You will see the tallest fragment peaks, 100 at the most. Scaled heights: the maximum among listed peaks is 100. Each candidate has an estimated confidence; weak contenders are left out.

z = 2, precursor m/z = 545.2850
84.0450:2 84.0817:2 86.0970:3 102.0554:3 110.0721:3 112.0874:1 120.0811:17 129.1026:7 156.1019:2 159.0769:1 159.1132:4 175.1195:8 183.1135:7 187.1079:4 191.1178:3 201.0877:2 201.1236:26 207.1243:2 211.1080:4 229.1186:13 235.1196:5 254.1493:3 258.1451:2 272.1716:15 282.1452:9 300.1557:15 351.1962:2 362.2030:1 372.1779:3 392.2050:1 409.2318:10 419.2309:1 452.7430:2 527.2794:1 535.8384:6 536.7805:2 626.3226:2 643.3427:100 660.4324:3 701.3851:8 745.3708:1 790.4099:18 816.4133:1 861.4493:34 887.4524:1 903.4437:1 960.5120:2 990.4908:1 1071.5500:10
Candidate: EVAFPHHPR
Conf.: secure
Mods: none; Calculated mass: 1088.5516 Da; Bonds covered: 7 of 8; Source protein: Zinc finger protein 446 (ZNF446, Q9NWS9); Location: 378-386; Neutral mass: 1088.555 Da; Residues whose order the peaks leave open: P5-H6
Fragment annotation: 643.34 y5, 861.45 y7, 201.12 a2, 790.41 y6, 120.08 imm F, 272.17 y2, 300.16 b3, 229.12 b2, 409.23 y3, 282.15 b3-H2O, 175.12 y1, 235.12 internal PH, 211.11 b2-H2O, 110.07 imm H, 102.06 a1, 372.18 internal PHH, 84.05 imm E-H2O, 626.32 y5-NH3, 207.12 internal PH-CO, 960.51 y8, 112.09 imm R-NH3, 392.21 y3-NH3

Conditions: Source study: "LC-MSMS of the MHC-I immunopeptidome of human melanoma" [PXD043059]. The sample under study is from Homo sapiens. The sample: extract: MHC class I immunoprecipitated peptides. Protease: none. Instrument used: orbitrap.